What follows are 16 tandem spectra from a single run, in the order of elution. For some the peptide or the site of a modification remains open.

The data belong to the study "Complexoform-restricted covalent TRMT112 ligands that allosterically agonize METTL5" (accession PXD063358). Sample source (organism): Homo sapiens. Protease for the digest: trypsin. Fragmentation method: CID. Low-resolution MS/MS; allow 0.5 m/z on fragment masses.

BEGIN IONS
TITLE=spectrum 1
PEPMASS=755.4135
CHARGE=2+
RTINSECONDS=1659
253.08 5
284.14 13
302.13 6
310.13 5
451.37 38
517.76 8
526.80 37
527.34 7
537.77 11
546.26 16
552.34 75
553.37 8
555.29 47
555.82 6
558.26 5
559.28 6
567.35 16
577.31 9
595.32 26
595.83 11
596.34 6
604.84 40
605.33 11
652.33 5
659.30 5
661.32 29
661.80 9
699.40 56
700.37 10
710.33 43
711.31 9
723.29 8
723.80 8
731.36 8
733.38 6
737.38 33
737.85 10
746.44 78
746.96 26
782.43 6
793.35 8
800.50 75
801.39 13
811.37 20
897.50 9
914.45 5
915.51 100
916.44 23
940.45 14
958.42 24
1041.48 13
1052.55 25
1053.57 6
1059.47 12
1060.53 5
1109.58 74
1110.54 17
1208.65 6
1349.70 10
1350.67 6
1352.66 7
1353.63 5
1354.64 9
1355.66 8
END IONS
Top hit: STLVGHDTFTK(tmtpro) - high, 99%
Fragment ions:
ion	m/z
y1	451.37
y2	552.34
y3	699.40
y4	800.50
y5	915.51
y6	1052.55
y6^2	526.80
y7	1109.58
y7^2	555.29
y8	1208.65
y8^2	604.84
y9^2	661.32
b3	302.13
b6	595.32
b7	710.33
b8	811.37
b9	958.42
b10	1059.47
y4-H2O	782.43
y5-H2O	897.50
y6-H2O^2	517.76
y7-H2O^2	546.26
y8-H2O^2	595.83
y9-H2O^2	652.33
b3-H2O	284.14
b6-H2O	577.31
b8-H2O	793.35
b9-H2O	940.45
b10-H2O	1041.48
a6	567.35
parent-H2O^2	746.44
y2 iso1	553.37
y3 iso1	700.37
b7 iso1	711.31
y4 iso1	801.39
y5 iso1	916.44
y6 iso1	1053.57
b10 iso1	1060.53
y7 iso1	1110.54

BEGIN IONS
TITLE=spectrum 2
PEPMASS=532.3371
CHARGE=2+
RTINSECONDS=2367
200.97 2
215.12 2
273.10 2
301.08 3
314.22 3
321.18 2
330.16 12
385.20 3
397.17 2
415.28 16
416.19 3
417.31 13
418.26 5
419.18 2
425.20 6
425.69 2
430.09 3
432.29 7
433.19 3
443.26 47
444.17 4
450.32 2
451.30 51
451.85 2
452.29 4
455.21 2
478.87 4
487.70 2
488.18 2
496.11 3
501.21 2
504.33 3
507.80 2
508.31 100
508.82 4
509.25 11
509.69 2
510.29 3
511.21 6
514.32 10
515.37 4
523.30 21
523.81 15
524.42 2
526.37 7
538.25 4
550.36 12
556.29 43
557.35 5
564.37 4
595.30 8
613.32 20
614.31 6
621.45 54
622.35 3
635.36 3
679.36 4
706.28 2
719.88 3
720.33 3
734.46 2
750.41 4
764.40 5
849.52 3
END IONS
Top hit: ITDIIGK(tmtpro) - fairly high, 95%
Fragment ions:
ion	m/z
y1	451.30
y2	508.31
y3	621.45
y5	849.52
b2	215.12
b3	330.16
b4	443.26
b5	556.29
b6	613.32
b5-H2O	538.25
b6-H2O	595.30
a4	415.28
parent-H2O^2	523.30
b4 iso1	444.17
b5 iso1	557.35
b6 iso1	614.31
y3 iso1	622.35

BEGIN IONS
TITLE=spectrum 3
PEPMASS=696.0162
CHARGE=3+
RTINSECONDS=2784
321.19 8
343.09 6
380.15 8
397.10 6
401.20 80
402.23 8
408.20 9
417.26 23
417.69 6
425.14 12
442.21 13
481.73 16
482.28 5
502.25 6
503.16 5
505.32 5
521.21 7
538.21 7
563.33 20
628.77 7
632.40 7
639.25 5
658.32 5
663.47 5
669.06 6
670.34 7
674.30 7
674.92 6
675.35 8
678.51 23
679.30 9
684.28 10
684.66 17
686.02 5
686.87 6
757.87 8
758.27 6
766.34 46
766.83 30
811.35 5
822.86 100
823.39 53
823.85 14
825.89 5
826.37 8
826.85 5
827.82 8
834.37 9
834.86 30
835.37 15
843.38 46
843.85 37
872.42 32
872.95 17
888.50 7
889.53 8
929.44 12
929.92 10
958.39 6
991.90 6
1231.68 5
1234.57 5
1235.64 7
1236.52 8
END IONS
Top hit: NGGNVLQM(ox)MYEK(tmtpro)PER - fairly high, 85%; NGGNVLQMM(ox)YEK(tmtpro)PER - very low, 10%
Too few site-determining ions to place the modification firmly.
Fragment ions for the first candidate:
ion	m/z
y3	401.20
y4^2	417.26
y7^2	628.77
y9^2	766.34
y10^2	822.86
y11^2	872.42
y12^2	929.44
b4	343.09
b5	442.21
b12^2	843.38
b5-NH3	425.14
b6-NH3	538.21
b11-NH3	1236.52
b12-H2O^2	834.37
y9-NH3^2 or y9-H2O^2	757.87
y3 iso1	402.23

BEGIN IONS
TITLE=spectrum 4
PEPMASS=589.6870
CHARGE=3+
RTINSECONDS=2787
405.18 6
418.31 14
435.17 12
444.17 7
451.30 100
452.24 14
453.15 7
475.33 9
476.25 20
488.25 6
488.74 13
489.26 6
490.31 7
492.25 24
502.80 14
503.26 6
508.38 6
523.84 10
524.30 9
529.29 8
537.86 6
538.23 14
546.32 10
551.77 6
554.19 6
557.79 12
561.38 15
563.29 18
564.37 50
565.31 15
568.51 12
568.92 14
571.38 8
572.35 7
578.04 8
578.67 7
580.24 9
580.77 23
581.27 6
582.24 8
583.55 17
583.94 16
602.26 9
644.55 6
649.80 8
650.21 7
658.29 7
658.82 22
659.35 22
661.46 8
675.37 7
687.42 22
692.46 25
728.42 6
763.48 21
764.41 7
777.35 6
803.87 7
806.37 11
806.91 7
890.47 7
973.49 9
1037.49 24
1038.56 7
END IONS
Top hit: LK(tmtpro)DDEVAQLK(tmtpro) - high, 99%
Fragment ions:
ion	m/z
y1	451.30
y2	564.37
y3	692.46
y4	763.48
b3	661.46
b6^2	502.80
b7^2	538.23
b9^2	659.35
b2-NH3 or b7-H2O^2	529.29
b2 or y2-H2O	546.32
b8^2 or y8-H2O^2	602.26
parent-H2O^3	583.94
y1 iso1	452.24
y2 iso1	565.31
y4 iso1	764.41

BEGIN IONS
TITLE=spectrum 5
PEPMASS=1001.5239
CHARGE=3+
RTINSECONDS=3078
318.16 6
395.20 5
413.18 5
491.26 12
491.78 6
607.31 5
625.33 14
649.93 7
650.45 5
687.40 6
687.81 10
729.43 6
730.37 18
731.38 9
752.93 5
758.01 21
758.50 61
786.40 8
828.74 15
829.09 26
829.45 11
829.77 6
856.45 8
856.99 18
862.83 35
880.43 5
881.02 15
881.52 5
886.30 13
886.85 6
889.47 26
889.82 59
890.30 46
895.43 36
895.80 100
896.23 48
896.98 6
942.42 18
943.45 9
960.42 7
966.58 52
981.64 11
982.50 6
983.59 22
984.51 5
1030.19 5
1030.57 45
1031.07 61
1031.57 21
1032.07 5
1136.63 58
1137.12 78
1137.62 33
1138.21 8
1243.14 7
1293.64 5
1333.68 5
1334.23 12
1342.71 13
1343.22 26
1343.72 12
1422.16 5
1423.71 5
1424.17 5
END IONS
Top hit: (tmtpro)-EK(tmtpro)DSVMSANGK(tmtpro)PDPDTVPDS selected as M+1 - medium, 65%; (tmtpro)-EK(tmtpro)DSVMSAN(deam)GK(tmtpro)PDPDTVPDS - very low, 25%
Deamidation and a 13C precursor both add about 1 Da.
Fragment ions for the first candidate:
ion	m/z
y3	318.16
y7	730.37
y9	942.42
b3	981.64
b3^2	491.26
b6^2	649.93
b11^2	1031.07
b13^2	1137.12
b13^3	758.50
b15^3	829.09
b16^3	862.83
b17^2	1343.22
b17^3	895.80
b19^3	966.58
b17-H2O^2	1333.68
y10^2 or b11^3	687.81
y7 iso1	731.38
y9 iso1	943.45
b3 iso1	982.50

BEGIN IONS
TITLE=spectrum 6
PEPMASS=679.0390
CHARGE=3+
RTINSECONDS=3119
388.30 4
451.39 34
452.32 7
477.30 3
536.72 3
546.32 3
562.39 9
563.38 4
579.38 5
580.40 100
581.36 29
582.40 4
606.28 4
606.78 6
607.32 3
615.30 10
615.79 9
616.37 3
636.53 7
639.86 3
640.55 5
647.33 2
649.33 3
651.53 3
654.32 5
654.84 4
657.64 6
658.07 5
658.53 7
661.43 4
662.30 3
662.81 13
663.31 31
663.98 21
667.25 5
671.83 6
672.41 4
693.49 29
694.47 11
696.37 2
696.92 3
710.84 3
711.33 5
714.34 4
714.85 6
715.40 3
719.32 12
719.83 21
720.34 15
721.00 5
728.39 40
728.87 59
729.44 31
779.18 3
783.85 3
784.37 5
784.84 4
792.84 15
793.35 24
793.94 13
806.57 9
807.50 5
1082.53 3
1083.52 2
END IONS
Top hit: K(tmtpro)SFNDDAM(ox)LIEK(tmtpro) - medium, 65%; (tmtpro)-KSFNDDAM(ox)LIEK(tmtpro) - very low, 10%; another sequence or form - very low, 25%
Too few site-determining ions to place the modification firmly.
Fragment ions for the first candidate:
ion	m/z
y1	451.39
y2	580.40
y3	693.49
y4	806.57
b7	1082.53
b8^2	615.30
b10^2	728.87
y2-H2O	562.39
b9-H2O^2	662.81
b10-H2O^2	719.32
b11^2 or y11-H2O^2	792.84
y1 iso1	452.32
y2 iso1	581.36
y3 iso1	694.47
y4 iso1	807.50
b7 iso1	1083.52

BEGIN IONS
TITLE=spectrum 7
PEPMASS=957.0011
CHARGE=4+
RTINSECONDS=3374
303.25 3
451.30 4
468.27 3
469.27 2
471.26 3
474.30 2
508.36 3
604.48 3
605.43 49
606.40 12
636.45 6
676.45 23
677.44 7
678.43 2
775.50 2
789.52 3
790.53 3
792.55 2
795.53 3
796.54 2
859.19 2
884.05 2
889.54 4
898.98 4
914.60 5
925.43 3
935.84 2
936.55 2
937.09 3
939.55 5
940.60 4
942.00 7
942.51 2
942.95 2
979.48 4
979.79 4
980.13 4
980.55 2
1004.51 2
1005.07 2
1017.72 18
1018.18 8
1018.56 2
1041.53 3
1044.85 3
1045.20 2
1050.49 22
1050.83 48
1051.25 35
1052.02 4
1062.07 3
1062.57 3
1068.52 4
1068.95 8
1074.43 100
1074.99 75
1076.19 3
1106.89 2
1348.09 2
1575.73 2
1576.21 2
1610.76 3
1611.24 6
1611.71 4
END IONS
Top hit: (tmtpro)-N(deam)HK(tmtpro)EEM(ox)SQLTGQNSGDVNVEINVAPGK(tmtpro) - very low, 25%; (tmtpro)-NHK(tmtpro)EEM(ox)SQLTGQN(deam)SGDVNVEINVAPGK(tmtpro) - very low, 20%; (tmtpro)-NHK(tmtpro)EEM(ox)SQ(deam)LTGQNSGDVNVEINVAPGK(tmtpro) - very low, 15%; (tmtpro)-NHK(tmtpro)EEM(ox)SQLTGQ(deam)NSGDVNVEINVAPGK(tmtpro) - very low, 15%; another sequence or form - very low, 25%
Too few site-determining ions to place the modification firmly.
Fragment ions for the first candidate:
ion	m/z
y1	451.30
y2	508.36
y3	605.43
y3^2	303.25
y4	676.45
y5	775.50
y6	889.54
b13^2	1062.07
b22^3	1017.72
b23^3	1050.83
b24^2	1610.76
b24^3	1074.43
y3 iso1	606.40
y4 iso1	677.44

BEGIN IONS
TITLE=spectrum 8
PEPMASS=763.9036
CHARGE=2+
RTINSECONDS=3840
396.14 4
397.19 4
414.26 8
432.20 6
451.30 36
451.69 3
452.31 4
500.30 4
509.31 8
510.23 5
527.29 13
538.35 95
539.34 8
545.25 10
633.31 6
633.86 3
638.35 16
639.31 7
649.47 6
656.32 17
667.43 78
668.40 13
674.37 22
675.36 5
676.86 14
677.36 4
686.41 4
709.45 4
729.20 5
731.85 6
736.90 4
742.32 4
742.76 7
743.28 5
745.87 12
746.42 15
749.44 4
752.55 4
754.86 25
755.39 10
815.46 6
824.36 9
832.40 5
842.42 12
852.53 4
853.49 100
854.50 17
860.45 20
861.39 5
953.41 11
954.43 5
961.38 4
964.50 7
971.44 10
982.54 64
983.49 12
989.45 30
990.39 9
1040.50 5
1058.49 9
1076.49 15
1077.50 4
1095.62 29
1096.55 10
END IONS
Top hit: SSSGLLEWESK(tmtpro) - high, 99%
Fragment ions:
ion	m/z
y1	451.30
y2	538.35
y3	667.43
y4	853.49
y5	982.54
y6	1095.62
y9^2	676.86
b5	432.20
b6	545.25
b7	674.37
b8	860.45
b9	989.45
b10	1076.49
y3-H2O	649.47
y5-H2O	964.50
b5-H2O	414.26
b6-H2O	527.29
b7-H2O	656.32
b8-H2O	842.42
b9-H2O	971.44
b10-H2O	1058.49
a8	832.40
parent-H2O^2	754.86
y2 iso1	539.34
y3 iso1	668.40
b7 iso1	675.36
y4 iso1	854.50
b8 iso1	861.39
y5 iso1	983.49
b9 iso1	990.39
b10 iso1	1077.50
y6 iso1	1096.55

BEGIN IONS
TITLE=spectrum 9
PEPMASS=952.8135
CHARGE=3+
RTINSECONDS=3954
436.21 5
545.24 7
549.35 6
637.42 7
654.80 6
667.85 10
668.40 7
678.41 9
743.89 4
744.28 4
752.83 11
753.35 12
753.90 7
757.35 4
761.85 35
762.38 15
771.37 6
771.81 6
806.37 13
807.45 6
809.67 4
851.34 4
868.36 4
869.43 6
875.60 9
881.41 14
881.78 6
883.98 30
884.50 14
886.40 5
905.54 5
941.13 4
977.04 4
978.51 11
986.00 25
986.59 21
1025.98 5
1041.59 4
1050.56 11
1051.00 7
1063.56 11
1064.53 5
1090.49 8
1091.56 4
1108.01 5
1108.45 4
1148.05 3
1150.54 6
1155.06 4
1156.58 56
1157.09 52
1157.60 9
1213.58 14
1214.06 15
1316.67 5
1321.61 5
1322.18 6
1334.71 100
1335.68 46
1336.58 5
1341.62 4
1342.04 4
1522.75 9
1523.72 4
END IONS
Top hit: ITSENPDEGFK(tmtpro)PSSGTVQELNFR - high, 99%
Fragment ions:
ion	m/z
y3	436.21
y4	549.35
y5	678.41
y6	806.37
y7	905.54
y9	1063.56
y10	1150.54
y12	1334.71
y12^2	667.85
y13^2	883.98
y15^2	986.00
y16^2	1050.56
y17^2	1108.01
y18^2	1156.58
y19^2	1214.06
y21^2	1321.61
y21^3	881.41
b5	545.24
b7	757.35
b8	886.40
b10	1090.49
b11	1522.75
b11^2	761.85
b17^2	1025.98
b22^2	1341.62
y12-H2O	1316.67
y16-H2O^2	1041.59
b8-H2O	868.36
b8-NH3	869.43
b11-H2O^2	752.83
y6 iso1	807.45
y9 iso1	1064.53
b10 iso1	1091.56
y12 iso1	1335.68
b11 iso1	1523.72

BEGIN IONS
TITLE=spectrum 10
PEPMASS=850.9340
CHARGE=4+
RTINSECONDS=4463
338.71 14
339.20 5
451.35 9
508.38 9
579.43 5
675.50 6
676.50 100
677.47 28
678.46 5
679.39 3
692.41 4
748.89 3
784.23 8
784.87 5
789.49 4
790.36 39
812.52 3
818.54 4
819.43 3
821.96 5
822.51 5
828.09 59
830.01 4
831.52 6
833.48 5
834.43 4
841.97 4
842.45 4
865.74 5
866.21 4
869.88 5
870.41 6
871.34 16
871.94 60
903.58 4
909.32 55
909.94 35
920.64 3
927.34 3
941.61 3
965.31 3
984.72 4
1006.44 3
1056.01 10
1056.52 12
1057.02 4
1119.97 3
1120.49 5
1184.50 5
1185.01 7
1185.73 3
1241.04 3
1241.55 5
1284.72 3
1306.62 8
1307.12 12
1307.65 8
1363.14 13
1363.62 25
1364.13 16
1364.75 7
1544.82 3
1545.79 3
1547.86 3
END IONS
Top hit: (tmtpro)-GGPPGQFHDNANGGQN(deam)GTVQEIMIPAGK(tmtpro) - very low, 25%; (tmtpro)-GGPPGQFHDNAN(deam)GGQNGTVQEIMIPAGK(tmtpro) - very low, 25%; (tmtpro)-GGPPGQFHDN(deam)ANGGQNGTVQEIMIPAGK(tmtpro) - very low, 20%; (tmtpro)-GGPPGQ(deam)FHDNANGGQNGTVQEIMIPAGK(tmtpro) - very low, 15%; another sequence or form - very low, 15%
Too few site-determining ions to place the modification firmly.
Fragment ions for the first candidate:
ion	m/z
y1	451.35
y2	508.38
y3	579.43
y4	676.50
y4^2	338.71
y5	789.49
y6	920.64
y12	1547.86
b12^2	748.89
b15^2	869.88
b18^2	1006.44
b19^2	1056.01
b20^2	1119.97
b21^2	1184.50
b22^2	1241.04
b23^2	1306.62
b24^2	1363.62
y6-NH3	903.58
y4 iso1	677.47

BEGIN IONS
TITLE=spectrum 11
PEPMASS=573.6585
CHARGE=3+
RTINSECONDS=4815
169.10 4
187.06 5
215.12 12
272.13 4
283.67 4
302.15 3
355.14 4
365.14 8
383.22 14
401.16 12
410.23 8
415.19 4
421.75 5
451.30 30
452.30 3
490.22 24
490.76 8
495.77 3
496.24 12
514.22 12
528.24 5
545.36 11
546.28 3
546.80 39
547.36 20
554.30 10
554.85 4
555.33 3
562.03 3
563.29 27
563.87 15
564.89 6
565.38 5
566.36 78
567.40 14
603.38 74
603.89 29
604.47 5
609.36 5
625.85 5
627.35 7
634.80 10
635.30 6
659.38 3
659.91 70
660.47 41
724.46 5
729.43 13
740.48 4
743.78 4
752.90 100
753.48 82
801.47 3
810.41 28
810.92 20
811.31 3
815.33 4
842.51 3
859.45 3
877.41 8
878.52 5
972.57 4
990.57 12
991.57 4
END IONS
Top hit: VDGEIILHLYDK(tmtpro) - high, 99%
Fragment ions:
ion	m/z
y1	451.30
y2	566.36
y2^2	283.67
y3	729.43
y4	842.51
y4^2	421.75
y5^2	490.22
y6^2	546.80
y7^2	603.38
y8^2	659.91
y9^2	724.46
y10^2	752.90
y11^2	810.41
b2	215.12
b3	272.13
b4	401.16
b5	514.22
b6	627.35
b7	740.48
b8	877.41
b9	990.57
b9^2	495.77
b11^2	634.80
b4-H2O	383.22
b6-H2O	609.36
b8-H2O	859.45
b9-H2O	972.57
a2	187.06
y1 iso1	452.30
y2 iso1	567.40
b8 iso1	878.52
b9 iso1	991.57

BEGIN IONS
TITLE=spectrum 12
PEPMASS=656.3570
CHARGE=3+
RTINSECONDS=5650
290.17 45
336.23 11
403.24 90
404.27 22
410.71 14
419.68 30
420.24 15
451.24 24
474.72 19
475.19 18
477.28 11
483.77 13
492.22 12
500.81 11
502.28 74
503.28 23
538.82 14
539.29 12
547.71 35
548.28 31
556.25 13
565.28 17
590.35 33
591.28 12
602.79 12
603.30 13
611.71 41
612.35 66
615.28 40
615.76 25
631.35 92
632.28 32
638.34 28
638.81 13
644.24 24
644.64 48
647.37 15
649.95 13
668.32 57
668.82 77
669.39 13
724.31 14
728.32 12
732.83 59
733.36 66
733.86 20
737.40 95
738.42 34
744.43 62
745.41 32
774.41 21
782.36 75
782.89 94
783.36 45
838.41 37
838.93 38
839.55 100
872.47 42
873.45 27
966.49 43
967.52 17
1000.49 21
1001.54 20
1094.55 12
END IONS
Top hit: (tmtpro)-GDLFTQQQLEVLDR selected as M+1 - high, 99%
Fragment ions:
ion	m/z
y2	290.17
y3	403.24
y4	502.28
y5	631.35
y6	744.43
y7	872.47
y8	1000.49
y8^2	500.81
y9^2	565.28
y10^2	615.28
b2	477.28
b3	590.35
b4	737.40
b5	838.41
b6	966.49
b7	1094.55
b7^2	547.71
b8^2	611.71
b9^2	668.82
b10^2	733.36
b11^2	782.89
b12^2	838.93
b7-H2O^2	538.82
b8-H2O^2	602.79
y3 iso1	404.27
y4 iso1	503.28
b3 iso1	591.28
y5 iso1	632.28
b4 iso1	738.42
y7 iso1	873.45
b6 iso1	967.52

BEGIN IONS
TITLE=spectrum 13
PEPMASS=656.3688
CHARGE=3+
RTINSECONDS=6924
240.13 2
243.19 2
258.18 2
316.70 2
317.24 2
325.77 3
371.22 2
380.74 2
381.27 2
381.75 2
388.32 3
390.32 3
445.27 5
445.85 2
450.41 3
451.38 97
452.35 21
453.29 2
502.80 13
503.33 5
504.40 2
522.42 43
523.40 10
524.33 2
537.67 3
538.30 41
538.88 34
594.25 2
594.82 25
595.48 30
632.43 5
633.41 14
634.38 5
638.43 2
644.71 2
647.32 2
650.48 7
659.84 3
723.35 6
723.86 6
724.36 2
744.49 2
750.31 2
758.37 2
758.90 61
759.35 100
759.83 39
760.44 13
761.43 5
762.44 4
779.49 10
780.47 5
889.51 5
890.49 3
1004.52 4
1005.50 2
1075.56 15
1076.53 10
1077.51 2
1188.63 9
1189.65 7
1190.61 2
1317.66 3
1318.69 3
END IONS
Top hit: (tmtpro)-LNDLEDALQ(deam)QAK(tmtpro) - high, 99%
Fragment ions:
ion	m/z
y1	451.38
y2	522.42
y3^2	325.77
y4	779.49
b5	889.51
b6	1004.52
b6^2	502.80
b7	1075.56
b7^2	538.30
b8	1188.63
b8^2	594.82
b9	1317.66
b10^2	723.35
b11^2	759.35
y3-H2O	632.43
y3-NH3	633.41
y1 iso1	452.35
y2 iso1	523.40
y3-NH3 iso1	634.38
y4 iso1	780.47
b5 iso1	890.49
b6 iso1	1005.50
b7 iso1	1076.53
b9 iso1	1318.69

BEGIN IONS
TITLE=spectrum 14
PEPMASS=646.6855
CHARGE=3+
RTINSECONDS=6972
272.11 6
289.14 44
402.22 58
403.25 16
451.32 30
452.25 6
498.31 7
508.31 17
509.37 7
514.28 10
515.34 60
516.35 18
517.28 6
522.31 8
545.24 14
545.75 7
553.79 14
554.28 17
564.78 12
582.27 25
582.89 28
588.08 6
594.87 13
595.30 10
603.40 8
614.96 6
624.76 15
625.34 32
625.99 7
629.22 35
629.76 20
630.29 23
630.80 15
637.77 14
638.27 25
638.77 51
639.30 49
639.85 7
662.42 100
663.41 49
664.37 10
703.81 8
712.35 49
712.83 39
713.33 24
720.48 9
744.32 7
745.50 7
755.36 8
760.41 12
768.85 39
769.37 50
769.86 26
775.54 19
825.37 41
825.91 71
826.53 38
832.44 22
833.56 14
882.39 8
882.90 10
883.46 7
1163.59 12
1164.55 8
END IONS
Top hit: DQHLLLGAEEGIFILNR - high, 99%
Fragment ions:
ion	m/z
y2	289.14
y3	402.22
y4	515.34
y5	662.42
y6	775.54
y7	832.44
y9^2	545.75
b6	720.48
b10^2	553.79
b11	1163.59
b11^2	582.27
b12^2	638.77
b13^2	712.35
b14^2	769.37
b15^2	825.91
b16^2	882.90
y2-NH3	272.11
y4-NH3	498.31
b12-H2O^2	629.76
y3 iso1	403.25
y4 iso1	516.35
y5 iso1	663.41
y7 iso1	833.56
b11 iso1	1164.55

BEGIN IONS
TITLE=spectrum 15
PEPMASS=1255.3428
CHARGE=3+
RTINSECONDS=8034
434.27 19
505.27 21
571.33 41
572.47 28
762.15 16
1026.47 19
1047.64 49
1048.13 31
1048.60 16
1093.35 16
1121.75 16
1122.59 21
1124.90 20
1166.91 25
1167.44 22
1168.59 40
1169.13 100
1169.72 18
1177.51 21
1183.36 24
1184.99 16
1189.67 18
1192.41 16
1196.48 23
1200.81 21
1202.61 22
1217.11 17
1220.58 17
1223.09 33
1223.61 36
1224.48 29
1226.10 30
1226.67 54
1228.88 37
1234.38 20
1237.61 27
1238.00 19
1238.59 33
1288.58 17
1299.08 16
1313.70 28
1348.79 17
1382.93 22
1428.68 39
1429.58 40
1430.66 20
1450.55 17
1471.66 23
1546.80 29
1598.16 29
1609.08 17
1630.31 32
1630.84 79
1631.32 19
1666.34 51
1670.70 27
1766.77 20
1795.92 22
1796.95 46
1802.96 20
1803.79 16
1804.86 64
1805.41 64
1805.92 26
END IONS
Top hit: (tmtpro)-EAPAGPLEEDDLEPLTLAPAPAPRPPQ(deam)DLIGLR - medium, 65%; another sequence or form - very low, 35%
Fragment ions:
ion	m/z
y5	571.33
y20^2	1047.64
y22^2	1169.13
y23^2	1226.67
y29^2	1546.80
y31^2	1630.84
y32^2	1666.34
b1	434.27
b2	505.27
b10	1313.70
b11	1428.68
b13	1670.70
b20^2	1167.44
b32^2	1795.92
b11 iso1	1429.58

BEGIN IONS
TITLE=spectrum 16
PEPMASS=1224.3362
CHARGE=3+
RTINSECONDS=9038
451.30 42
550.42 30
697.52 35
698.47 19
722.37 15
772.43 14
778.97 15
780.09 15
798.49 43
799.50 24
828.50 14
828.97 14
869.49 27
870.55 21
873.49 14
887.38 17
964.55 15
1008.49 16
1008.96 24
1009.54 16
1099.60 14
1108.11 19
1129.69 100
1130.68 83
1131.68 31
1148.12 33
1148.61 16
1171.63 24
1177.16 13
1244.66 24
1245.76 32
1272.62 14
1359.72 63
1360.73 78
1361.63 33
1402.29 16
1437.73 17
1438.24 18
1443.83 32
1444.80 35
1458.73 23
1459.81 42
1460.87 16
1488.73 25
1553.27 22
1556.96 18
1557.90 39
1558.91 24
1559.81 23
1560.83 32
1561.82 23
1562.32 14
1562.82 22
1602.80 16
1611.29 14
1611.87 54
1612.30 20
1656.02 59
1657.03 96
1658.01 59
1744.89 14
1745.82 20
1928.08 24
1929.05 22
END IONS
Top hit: NIILEEGK(tmtpro)EILVGDVGQTVDDPYATFVK(tmtpro) - high, 99%
Fragment ions:
ion	m/z
y1	451.30
y2	550.42
y3	697.52
y4	798.49
y5	869.49
y7	1129.69
y8	1244.66
y9	1359.72
y10	1458.73
y11	1559.81
y13	1744.89
y16^2	1008.96
y19^2	1171.63
b10	1443.83
b10^2	722.37
b11	1556.96
b11^2	778.97
b12	1656.02
b12^2	828.97
b15^2	964.55
b24^2	1437.73
b27^2	1611.29
y25-H2O^2	1657.03
y26^3 or b19-NH3^2	1148.61
y3 iso1	698.47
y4 iso1	799.50
y7 iso1	1130.68
b10 iso1	1444.80